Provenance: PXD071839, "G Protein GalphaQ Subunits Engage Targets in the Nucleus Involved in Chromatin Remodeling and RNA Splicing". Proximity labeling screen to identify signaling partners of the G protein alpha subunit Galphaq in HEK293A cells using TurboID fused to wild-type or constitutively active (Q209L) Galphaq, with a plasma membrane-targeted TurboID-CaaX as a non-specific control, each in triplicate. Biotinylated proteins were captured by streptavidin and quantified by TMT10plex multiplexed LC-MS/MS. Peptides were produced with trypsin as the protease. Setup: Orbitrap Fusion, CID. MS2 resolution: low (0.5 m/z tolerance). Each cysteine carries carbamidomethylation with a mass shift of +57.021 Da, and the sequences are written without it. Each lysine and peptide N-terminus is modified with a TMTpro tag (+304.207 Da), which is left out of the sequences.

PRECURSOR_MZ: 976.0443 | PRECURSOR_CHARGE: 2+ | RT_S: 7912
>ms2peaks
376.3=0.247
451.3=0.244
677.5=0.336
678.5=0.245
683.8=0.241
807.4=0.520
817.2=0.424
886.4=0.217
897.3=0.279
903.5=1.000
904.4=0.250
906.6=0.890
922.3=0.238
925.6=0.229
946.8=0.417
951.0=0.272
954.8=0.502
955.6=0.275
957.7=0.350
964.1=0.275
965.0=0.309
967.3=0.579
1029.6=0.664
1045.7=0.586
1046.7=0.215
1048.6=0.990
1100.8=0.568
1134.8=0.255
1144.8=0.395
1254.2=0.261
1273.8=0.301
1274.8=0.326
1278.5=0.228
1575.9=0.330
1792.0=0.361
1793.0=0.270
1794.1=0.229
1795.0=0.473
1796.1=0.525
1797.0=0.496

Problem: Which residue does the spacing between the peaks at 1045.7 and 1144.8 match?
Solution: The gap amounts to 99.1; the matching residue is valine (V) at residue mass 99.1.

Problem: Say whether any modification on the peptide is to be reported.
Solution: Nope.

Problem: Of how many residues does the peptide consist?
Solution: 15 amino acid residues.

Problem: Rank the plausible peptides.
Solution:
1) ASSQEVAAPELLYLR (99%)

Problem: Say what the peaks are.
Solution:
b1 376.3
y3 451.3
y5 677.5
b5 807.4
y7 903.5
y7 isotope 904.4
b6 906.6
p-H2O^2+ 967.3
y9 1045.7
y9 isotope 1046.7
b8 1048.6
y10 1144.8
y11 1273.8
b10 1274.8
y14 1575.9

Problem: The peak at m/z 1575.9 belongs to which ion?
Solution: Peak at m/z 1575.9, assigned y14: the last 14 residues (SSQEVAAPELLYLR), charge 1+.

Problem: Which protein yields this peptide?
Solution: Centrosomal protein of 89 kDa (CEP89, Q96ST8), residues 291 to 305.

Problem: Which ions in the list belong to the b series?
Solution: b1, b5, b6, b8 and b10.

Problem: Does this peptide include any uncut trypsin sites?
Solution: No.